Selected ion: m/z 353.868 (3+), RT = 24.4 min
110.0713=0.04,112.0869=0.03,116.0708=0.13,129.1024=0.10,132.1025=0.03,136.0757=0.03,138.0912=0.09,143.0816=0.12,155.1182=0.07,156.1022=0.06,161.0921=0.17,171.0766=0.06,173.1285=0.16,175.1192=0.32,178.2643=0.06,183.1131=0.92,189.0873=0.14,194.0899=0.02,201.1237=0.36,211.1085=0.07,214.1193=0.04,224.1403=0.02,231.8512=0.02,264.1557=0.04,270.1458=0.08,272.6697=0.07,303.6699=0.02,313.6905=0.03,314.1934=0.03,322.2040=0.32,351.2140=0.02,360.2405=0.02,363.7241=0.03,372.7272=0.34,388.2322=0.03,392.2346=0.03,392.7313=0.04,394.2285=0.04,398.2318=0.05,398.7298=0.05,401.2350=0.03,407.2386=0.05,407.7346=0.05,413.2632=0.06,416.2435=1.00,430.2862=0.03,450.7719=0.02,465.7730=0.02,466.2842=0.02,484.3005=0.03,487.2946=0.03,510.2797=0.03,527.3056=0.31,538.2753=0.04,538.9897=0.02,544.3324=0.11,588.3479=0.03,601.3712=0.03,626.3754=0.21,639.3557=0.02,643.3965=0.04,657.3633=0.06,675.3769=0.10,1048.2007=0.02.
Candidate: EVSTVNVRR
Probability correct: 99%
Could also be: n/a
Modified residues: none; Chemical formula: C43H78N16O15; Calculated monoisotopic mass: 1058.5833 Da; Bond coverage: 7 of 8; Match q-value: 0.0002; Protein: Sister chromatid cohesion protein PDS5 homolog B (PDS5B, Q9NTI5)
Assignments:
112.09: Imm-R-NH3
161.09: ST-CO internal
171.08: ST-H2O internal
175.12: y1+
189.09: ST internal
201.12: a2+
211.11: b2-H2O+
214.12: VN internal
264.16: y4-NH3++
272.67: y4++
313.69: y5-NH3++
314.19: y2-NH3+
322.20: y5++
363.72: y6-H2O++
372.73: y6++
407.24: y7-H2O++
407.73: y7-NH3++
413.26: y3-NH3+
416.24: y7++
430.29: y3+
465.77: y8++
527.31: y4-NH3+
544.33: y4+
626.38: y5-NH3+
643.40: y5+

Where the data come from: Species: Homo sapiens. Conditions of this sample: clinical group: acute myeloid leukemia; extract: HLA-bound peptides (immunoprecipitation). Undigested sample; no protease applied. Fragmentation mode: HCD.